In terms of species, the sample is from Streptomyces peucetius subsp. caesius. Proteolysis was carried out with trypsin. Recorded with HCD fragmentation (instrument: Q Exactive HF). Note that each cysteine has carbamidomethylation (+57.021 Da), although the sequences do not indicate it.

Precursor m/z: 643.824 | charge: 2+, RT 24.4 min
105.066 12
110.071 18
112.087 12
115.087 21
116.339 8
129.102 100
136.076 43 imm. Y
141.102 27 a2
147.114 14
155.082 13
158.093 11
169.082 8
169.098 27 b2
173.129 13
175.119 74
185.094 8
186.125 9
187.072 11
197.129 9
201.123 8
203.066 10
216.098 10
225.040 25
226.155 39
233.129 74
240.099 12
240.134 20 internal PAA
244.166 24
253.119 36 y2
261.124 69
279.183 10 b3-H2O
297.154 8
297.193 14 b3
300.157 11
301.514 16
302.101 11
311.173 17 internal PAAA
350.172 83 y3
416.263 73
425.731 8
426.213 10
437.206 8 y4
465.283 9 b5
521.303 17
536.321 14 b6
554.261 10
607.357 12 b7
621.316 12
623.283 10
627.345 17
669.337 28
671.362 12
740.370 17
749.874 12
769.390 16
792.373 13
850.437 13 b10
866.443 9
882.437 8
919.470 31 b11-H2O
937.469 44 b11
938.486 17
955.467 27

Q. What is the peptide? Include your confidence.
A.
- APKPAAAGADSPYA: near certain

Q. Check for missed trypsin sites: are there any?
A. Zero.